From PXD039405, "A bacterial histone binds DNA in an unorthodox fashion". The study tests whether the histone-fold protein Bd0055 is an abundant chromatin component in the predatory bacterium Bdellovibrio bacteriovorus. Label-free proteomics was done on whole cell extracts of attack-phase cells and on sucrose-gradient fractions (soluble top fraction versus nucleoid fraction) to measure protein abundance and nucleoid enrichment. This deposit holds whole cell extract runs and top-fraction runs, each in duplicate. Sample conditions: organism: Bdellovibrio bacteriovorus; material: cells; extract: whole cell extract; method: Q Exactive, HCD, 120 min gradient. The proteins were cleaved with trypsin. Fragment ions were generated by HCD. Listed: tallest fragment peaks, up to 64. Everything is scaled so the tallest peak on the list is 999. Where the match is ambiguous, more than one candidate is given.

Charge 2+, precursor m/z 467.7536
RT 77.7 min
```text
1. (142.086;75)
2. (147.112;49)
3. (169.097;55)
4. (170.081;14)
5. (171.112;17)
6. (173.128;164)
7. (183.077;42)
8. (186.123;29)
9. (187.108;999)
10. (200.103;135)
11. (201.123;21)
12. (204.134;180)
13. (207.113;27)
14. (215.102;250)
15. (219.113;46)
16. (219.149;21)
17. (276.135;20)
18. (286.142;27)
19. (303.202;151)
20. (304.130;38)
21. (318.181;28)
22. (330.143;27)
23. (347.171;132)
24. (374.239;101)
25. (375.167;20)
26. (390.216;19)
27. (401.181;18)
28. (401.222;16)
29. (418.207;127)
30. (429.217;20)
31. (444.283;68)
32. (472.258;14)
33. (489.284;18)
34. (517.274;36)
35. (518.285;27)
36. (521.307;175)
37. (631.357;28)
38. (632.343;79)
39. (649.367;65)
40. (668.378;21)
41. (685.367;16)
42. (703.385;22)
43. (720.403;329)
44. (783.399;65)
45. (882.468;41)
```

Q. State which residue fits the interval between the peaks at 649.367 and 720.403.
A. Observed 71.036, residue mass 71.037, matched to alanine (A).

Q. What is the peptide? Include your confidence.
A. DVAQFAVGK
Reliability: 99%

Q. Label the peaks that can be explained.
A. 147.112 = y1, 171.112 = VA internal, 186.123 = y2-H2O, 187.108 = a2, 200.103 = AQ internal, 204.134 = y2, 215.102 = b2, 219.113 = FA internal, 276.135 = QF internal, 286.142 = b3, 303.202 = y3, 318.181 = FAV internal, 347.171 = AQF internal, 374.239 = y4, 418.207 = AQFA internal, 521.307 = y5, 632.343 = y6-NH3, 649.367 = y6, 720.403 = y7